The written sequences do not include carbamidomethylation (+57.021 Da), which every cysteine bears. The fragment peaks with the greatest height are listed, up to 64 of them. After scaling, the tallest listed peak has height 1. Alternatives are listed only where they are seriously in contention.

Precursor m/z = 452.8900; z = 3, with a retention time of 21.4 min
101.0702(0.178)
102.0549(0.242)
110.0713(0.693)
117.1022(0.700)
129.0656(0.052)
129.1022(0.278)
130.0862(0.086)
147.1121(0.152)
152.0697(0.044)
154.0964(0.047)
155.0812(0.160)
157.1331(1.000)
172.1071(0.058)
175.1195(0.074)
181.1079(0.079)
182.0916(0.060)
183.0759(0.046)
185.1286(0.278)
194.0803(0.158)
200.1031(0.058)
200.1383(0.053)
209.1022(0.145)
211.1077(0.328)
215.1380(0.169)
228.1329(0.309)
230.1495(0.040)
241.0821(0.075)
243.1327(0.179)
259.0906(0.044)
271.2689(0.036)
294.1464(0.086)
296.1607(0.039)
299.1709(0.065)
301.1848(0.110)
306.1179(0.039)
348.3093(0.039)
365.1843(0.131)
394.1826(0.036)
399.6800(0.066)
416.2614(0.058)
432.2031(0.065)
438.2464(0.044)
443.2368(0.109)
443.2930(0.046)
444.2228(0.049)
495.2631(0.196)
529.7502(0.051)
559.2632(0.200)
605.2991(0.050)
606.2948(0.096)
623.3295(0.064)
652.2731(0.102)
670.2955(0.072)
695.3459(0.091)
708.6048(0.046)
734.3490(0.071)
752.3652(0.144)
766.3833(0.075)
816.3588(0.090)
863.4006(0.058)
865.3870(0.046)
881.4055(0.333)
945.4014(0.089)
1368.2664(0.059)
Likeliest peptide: VQALEEQGHAM[Oxidation]K
How sure: 99%
Could also be: nothing close
PTMs: oxidation on M11 | Elemental formula: C56H93N17O20S | Monoisotopic mass: 1355.6503 Da | Explained intensity: 47% | Bonds covered: 8 of 11 | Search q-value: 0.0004 | Protein: Ferritin (HMPREF9195_01445, A0AA87NSR1) | Position in protein: 45-56 | Measured neutral mass: 1355.648 Da
Annotation:
101.0702(0.178) Imm-Q
102.0549(0.242) Imm-E
110.0713(0.693) Imm-H
117.1022(0.700) n/a
129.0656(0.052) n/a
129.1022(0.278) y1-H2O
130.0862(0.086) y1-NH3
147.1121(0.152) y1
152.0697(0.044) n/a
154.0964(0.047) n/a
155.0812(0.160) n/a
157.1331(1.000) n/a
172.1071(0.058) n/a
175.1195(0.074) n/a
181.1079(0.079) n/a
182.0916(0.060) n/a
183.0759(0.046) n/a
185.1286(0.278) n/a
194.0803(0.158) n/a
200.1031(0.058) n/a
200.1383(0.053) a2
209.1022(0.145) n/a
211.1077(0.328) b2-NH3
215.1380(0.169) n/a
228.1329(0.309) b2
230.1495(0.040) y2-CH4SO
241.0821(0.075) n/a
243.1327(0.179) n/a
259.0906(0.044) n/a
271.2689(0.036) n/a
294.1464(0.086) y2
296.1607(0.039) n/a
299.1709(0.065) b3
301.1848(0.110) y3-CH4SO
306.1179(0.039) n/a
348.3093(0.039) n/a
365.1843(0.131) y3
394.1826(0.036) int. QGHA
399.6800(0.066) y7-H2O 2+
416.2614(0.058) n/a
432.2031(0.065) n/a
438.2464(0.044) y4-CH4SO
443.2368(0.109) n/a
443.2930(0.046) n/a
444.2228(0.049) n/a
495.2631(0.196) y5-CH4SO
529.7502(0.051) y9 2+
559.2632(0.200) y5
605.2991(0.050) n/a
606.2948(0.096) n/a
623.3295(0.064) n/a
652.2731(0.102) n/a
670.2955(0.072) y6-NH3
695.3459(0.091) n/a
708.6048(0.046) n/a
734.3490(0.071) n/a
752.3652(0.144) y7-CH4SO
766.3833(0.075) n/a
816.3588(0.090) y7
863.4006(0.058) n/a
865.3870(0.046) n/a
881.4055(0.333) y8-CH4SO
945.4014(0.089) y8
1368.2664(0.059) n/a

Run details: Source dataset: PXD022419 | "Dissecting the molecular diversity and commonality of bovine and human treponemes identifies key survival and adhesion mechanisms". Recorded for this sample: material: cell pellet. Protein digestion was performed with trypsin. Instrument for these spectra: Q Exactive.